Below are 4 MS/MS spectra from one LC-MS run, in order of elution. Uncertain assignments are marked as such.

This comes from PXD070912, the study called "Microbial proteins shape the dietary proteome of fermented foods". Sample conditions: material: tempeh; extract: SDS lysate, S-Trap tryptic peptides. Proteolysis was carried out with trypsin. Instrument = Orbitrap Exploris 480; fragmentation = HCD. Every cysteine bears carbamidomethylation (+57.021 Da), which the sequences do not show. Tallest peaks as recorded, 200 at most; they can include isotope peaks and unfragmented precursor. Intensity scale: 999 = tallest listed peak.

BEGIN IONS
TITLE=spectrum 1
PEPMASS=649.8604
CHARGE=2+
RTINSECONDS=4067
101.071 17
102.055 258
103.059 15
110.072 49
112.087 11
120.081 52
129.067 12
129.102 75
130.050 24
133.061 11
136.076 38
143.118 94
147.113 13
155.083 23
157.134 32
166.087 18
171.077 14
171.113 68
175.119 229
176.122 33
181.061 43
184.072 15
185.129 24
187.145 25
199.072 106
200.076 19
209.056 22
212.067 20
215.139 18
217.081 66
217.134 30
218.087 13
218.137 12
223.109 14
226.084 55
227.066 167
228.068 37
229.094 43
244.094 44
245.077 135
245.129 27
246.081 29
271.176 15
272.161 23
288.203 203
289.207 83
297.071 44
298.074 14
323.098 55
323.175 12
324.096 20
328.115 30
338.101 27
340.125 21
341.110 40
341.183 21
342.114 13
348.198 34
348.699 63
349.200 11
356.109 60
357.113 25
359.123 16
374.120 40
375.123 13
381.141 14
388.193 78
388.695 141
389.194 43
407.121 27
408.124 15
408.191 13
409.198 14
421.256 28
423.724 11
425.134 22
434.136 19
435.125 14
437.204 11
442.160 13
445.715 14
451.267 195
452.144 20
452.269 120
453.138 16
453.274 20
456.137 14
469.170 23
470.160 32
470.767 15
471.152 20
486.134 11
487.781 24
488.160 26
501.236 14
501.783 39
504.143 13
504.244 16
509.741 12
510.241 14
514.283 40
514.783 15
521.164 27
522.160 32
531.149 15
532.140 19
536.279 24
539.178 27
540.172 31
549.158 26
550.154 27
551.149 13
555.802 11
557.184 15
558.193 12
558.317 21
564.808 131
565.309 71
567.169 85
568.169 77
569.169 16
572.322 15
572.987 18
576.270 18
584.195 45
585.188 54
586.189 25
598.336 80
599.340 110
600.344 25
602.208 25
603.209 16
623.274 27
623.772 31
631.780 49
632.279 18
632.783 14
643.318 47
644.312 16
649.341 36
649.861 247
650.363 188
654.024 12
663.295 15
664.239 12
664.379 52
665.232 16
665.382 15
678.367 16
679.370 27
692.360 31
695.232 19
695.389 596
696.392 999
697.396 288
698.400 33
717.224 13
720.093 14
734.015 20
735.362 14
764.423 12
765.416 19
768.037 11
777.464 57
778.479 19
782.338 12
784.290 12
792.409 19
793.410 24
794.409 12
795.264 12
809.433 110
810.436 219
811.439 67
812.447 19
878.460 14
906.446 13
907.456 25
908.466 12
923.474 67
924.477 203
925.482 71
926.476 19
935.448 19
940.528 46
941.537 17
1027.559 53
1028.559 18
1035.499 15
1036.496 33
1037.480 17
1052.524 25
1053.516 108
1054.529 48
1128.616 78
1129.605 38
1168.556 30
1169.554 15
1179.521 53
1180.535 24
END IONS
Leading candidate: AVTSYLKDVFR
Posterior probability: 90%
Elemental formula: C60H95N15O17 | Theoretical neutral mass: 1297.7030 Da
Peak labels: y1 +R 175.119 | y3 +VF 421.256 | y4 +D 536.279 | y5 +K 664.379 | y6 +L 777.464 | y7 +Y 940.528 | y7++ 470.767 | y8 +S 1027.559 | y8++ 514.283 | y9 +T 1128.616 | y9++ 564.808 | b2 +AV 171.113 | b3 +T 272.161 | b8 878.460 | y9-H2O++ 555.802 | b4-H2O 341.183 | b5-H2O 504.244 | a2 143.118 | p++ 649.861 | imm(R-NH3) 112.087 | imm(F) 120.081 | imm(Y) 136.076 | y1 isotope 176.122 | y8++ isotope 514.783 | y9++ isotope 565.309 | p++ isotope 650.363 | y5 isotope 665.382 | y7 isotope 941.537 | y8 isotope 1028.559

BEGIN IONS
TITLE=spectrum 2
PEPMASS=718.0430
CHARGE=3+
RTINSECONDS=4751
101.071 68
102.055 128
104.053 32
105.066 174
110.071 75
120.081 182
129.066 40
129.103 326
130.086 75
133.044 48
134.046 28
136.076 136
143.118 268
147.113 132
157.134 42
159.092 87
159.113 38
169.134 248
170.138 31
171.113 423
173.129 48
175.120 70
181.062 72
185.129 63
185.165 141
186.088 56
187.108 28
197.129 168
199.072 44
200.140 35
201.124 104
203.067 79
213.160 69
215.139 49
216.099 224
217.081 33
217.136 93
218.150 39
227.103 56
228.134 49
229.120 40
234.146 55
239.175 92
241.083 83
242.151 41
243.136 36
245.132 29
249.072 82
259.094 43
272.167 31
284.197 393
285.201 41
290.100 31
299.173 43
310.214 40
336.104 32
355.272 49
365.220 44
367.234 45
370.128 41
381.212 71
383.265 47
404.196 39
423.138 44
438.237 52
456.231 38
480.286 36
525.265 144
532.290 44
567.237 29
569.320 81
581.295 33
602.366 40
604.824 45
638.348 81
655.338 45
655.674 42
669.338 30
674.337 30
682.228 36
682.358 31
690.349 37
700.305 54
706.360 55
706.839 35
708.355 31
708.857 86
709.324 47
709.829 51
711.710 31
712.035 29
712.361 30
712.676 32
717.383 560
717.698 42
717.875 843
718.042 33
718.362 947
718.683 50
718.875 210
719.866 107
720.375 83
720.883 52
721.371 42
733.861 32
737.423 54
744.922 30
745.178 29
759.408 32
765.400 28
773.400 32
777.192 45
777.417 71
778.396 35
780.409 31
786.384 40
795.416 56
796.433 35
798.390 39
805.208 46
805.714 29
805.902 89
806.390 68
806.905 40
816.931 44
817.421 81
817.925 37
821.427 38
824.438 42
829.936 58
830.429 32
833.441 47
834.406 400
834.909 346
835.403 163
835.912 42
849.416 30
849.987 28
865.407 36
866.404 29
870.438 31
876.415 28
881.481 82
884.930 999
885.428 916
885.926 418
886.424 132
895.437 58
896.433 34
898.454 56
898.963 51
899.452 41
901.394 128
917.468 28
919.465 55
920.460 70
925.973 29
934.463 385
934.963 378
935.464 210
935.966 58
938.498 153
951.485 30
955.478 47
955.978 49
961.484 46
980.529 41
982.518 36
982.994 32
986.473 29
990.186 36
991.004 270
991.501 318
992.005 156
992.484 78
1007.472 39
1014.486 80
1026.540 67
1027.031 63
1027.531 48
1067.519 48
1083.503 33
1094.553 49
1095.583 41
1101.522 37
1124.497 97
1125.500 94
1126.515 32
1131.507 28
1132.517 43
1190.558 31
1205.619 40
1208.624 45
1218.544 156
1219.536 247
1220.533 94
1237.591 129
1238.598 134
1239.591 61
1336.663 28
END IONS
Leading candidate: VALVTGGDSGIGRAVCLCFAK with an M+1 precursor
Posterior probability: 90%
Elemental formula: C92H155N27O28S2 | Theoretical neutral mass: 2150.0976 Da
Peak labels: y1 +K 147.113 | y2 +A 218.150 | y3 +F 365.220 | y13++ 719.866 | y15++ +GD 805.902 | y16++ +G 834.406 | y17++ +T 884.930 | y18++ +V 934.463 | y19++ +L 991.004 | b2 +VA 171.113 | b3 +L 284.197 | b4 +V 383.265 | y1-H2O 129.103 | y1-NH3 130.086 | y2-H2O 200.140 | y2-NH3 201.124 | y17-NH3++ 876.415 | a2 143.118 | a4 355.272 | p-H2O+++ 711.710 | p-NH3+++ 712.035 | int(TGG) 216.099 | int(GIG) 228.134 | imm(F) 120.081 | imm(C(cam)) 133.044 | b3 isotope 285.201 | y16++ isotope 834.909 | y16++ 2nd isotope 835.403 | y16++ 3rd isotope 835.912 | y17++ isotope 885.428 | y17++ 2nd isotope 885.926 | y17++ 3rd isotope 886.424 | y18++ isotope 934.963 | y18++ 2nd isotope 935.464 | y18++ 3rd isotope 935.966 | y19++ isotope 991.501 | y19++ 2nd isotope 992.005

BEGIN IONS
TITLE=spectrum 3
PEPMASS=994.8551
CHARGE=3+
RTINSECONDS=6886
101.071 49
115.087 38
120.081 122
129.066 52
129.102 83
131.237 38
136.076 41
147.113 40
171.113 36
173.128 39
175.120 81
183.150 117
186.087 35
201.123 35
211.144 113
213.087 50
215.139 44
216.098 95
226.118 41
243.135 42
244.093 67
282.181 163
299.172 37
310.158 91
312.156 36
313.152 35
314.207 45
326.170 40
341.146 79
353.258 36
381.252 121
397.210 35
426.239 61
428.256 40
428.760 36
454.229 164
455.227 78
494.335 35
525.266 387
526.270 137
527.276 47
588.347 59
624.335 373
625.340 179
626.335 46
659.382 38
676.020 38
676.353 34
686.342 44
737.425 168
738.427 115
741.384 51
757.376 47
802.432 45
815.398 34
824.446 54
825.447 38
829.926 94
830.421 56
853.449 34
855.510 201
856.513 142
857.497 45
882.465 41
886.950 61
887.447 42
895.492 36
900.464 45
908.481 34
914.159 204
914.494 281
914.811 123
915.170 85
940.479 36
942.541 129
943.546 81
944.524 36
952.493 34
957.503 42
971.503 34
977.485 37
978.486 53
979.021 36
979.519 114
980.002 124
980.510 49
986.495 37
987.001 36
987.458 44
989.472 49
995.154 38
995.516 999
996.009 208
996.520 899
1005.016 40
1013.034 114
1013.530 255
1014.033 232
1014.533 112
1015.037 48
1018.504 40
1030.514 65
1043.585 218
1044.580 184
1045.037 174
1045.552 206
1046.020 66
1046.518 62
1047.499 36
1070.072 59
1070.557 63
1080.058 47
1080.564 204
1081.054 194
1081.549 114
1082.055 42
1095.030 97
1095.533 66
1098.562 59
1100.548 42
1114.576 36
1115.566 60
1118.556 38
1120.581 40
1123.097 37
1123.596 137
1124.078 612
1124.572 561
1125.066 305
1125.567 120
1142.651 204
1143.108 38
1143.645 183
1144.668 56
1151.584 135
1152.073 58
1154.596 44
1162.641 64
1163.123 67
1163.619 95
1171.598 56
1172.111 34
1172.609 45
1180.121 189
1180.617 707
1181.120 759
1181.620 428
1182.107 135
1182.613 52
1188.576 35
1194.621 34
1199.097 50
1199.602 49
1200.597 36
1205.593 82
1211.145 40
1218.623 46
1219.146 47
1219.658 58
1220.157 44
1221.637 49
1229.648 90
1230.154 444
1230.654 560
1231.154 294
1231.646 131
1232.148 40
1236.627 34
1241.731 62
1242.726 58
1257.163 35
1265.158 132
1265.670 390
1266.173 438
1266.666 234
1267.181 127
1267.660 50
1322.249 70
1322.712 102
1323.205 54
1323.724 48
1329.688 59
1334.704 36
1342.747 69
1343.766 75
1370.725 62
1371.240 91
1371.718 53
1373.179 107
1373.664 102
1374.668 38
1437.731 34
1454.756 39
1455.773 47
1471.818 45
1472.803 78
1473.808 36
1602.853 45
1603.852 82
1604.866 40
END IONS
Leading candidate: PINEAATGPIGRELFEKEQDDLLADLK
Posterior probability: 15%
Competing matches: QVQ[Ammonia-loss]SVVIKMGSERNVFVASALIDMYSK (confidence 10%); Q[Ammonia-loss]VQSVVIKMGSERNVFVASALIDMYSK (confidence 5%)
Peak labels under the best match: y1 +K 147.113 | y22++ 1229.648 | y23++ +A 1265.158 | y24++ +E 1329.688 | b2 +PI 211.144 | b4 +NE 454.229 | b5 +A 525.266 | b20++ 1098.562 | y1-H2O 129.102 | y4-H2O 428.256 | y14-H2O++ 829.926 | a2 183.150 | imm(Q) 101.071 | imm(F) 120.081 | b5 isotope 526.270 | b5 2nd isotope 527.276 | y14-H2O++ isotope 830.421

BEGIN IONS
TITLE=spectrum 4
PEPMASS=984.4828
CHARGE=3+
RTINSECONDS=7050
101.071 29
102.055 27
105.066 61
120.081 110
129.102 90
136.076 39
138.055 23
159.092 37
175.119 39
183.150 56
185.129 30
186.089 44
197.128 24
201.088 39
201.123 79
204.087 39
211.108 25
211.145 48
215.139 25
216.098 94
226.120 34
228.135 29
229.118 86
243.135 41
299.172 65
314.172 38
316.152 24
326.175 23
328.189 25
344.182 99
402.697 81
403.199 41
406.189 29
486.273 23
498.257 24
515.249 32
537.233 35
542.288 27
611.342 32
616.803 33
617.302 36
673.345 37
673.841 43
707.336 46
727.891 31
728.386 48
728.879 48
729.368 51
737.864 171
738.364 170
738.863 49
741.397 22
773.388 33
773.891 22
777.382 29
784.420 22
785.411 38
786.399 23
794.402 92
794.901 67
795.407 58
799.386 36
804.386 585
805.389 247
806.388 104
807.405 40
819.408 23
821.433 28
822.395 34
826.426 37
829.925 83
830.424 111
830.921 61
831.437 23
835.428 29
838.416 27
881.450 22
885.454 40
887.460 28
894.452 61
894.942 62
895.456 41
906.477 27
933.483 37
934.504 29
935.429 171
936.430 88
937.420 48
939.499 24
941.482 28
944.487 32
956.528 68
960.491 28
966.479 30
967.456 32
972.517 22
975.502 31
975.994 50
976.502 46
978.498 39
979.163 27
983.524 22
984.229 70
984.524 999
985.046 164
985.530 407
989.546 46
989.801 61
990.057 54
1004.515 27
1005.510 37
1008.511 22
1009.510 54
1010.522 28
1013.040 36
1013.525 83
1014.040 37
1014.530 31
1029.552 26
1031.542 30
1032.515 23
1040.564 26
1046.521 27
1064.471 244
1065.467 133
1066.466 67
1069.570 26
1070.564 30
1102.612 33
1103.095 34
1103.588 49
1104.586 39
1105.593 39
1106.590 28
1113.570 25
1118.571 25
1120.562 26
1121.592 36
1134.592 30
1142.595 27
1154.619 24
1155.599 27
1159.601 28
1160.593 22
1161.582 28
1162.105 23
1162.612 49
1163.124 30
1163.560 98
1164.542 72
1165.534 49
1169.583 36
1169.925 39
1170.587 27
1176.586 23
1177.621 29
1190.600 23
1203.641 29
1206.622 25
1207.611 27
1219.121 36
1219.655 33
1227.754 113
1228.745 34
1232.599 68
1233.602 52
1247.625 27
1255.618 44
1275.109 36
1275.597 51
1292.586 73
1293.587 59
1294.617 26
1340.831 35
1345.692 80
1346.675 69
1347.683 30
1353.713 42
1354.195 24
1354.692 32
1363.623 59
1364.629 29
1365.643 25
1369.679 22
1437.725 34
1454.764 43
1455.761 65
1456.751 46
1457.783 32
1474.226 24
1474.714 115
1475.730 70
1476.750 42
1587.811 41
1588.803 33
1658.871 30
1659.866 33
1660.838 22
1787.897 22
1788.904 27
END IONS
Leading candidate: DLSQADFGRLEIELAEVEMPGLMACR with an M+1 precursor
Posterior probability: 99%
Elemental formula: C125H204N34O42S3 | Theoretical neutral mass: 2949.4035 Da
Peak labels: y1 +R 175.119 | y3 +AC 406.189 | y4 +M 537.233 | y6 +GL 707.336 | y7 +P 804.386 | y7++ 402.697 | y8 +M 935.429 | y9 +E 1064.471 | y10 +V 1163.560 | y11 +E 1292.586 | y12 +A 1363.623 | b2 +DL 229.118 | b3 +S 316.152 | b5 +QA 515.249 | b11 1232.599 | b11++ 616.803 | b12 +I 1345.692 | b12++ 673.345 | b13 +E 1474.714 | b13++ 737.864 | b14 +L 1587.811 | b14++ 794.402 | b15 +A 1658.871 | b15++ 829.925 | b16 +E 1787.897 | b16++ 894.452 | b18++ +VE 1008.511 | b22++ 1207.611 | b2-H2O 211.108 | b14-H2O++ 785.411 | b16-H2O++ 885.454 | a2 201.123 | int(LA) 185.129 | int(AE) 201.088 | int(LE-CO) 215.139 | int(SQ) 216.098 | int(LE) 243.135 | int(ELA) 314.172 | imm(Q) 101.071 | imm(E) 102.055 | imm(F) 120.081 | y7++ isotope 403.199 | b11++ isotope 617.302 | b12++ isotope 673.841 | b13++ isotope 738.364 | b13++ 2nd isotope 738.863 | b14++ isotope 794.901 | b14++ 2nd isotope 795.407 | y7 isotope 805.389 | y7 2nd isotope 806.388 | b15++ isotope 830.424 | b15++ 2nd isotope 830.921 | y8 isotope 936.430 | y9 isotope 1065.467 | y9 2nd isotope 1066.466 | b11 isotope 1233.602 | y11 isotope 1293.587 | y12 isotope 1364.629 | y12 2nd isotope 1365.643 | b14 isotope 1588.803 | b15 isotope 1659.866 | b16 isotope 1788.904